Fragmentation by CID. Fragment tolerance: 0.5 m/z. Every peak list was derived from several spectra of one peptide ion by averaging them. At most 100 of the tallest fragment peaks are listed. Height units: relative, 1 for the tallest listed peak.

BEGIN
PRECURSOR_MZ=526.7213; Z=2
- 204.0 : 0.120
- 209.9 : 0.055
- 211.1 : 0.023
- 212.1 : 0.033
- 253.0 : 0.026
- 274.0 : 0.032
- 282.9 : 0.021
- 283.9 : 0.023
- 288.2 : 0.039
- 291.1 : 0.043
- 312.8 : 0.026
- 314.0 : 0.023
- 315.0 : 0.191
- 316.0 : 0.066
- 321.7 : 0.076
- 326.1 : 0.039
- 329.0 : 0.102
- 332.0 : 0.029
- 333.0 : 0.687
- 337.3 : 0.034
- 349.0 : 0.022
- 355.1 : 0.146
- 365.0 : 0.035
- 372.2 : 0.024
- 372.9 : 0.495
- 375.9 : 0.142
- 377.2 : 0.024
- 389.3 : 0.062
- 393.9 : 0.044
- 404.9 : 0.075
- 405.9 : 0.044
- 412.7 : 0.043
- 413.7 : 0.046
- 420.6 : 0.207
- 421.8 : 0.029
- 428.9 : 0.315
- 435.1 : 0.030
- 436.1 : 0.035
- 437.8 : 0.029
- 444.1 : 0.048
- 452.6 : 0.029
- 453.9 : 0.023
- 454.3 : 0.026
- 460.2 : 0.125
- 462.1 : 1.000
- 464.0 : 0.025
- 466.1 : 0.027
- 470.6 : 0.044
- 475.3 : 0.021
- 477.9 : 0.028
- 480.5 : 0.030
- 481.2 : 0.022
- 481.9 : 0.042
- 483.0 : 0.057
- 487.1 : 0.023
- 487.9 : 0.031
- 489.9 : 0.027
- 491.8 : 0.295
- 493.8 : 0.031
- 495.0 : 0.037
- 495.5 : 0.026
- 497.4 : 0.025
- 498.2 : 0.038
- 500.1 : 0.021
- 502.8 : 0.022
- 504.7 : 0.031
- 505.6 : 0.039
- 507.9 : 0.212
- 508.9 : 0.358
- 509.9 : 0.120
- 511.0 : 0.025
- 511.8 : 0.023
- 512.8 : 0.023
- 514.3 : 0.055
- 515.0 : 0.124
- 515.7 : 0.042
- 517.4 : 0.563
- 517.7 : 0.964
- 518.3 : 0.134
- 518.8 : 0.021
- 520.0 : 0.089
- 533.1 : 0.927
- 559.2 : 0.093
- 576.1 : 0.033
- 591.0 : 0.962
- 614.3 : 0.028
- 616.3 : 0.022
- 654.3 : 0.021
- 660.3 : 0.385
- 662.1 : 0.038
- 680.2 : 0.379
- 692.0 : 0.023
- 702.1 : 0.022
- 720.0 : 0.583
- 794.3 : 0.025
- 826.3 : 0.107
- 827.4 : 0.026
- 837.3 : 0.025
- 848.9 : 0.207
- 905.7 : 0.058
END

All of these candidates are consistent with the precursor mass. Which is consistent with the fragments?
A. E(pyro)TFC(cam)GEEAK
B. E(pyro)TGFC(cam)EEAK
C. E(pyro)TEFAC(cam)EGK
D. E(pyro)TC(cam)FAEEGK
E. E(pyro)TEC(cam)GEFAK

Result: D, E(pyro)TC(cam)FAEEGK. The matched b and y ions number 3 for A, 1 for B, 6 for C, 11 for D and 4 for E.

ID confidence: 99%
Explained peaks:
- 204.0: y2
- 315.0: y3-H2O
- 333.0: y3
- 372.9: b3
- 420.6: y7²⁺
- 462.1: y4
- 515.0: y5-H2O
- 517.7: precursor-H2O²⁺
- 520.0: b4
- 533.1: y5
- 591.0: b5
- 680.2: y6
- 702.1: b6-H2O
- 720.0: b6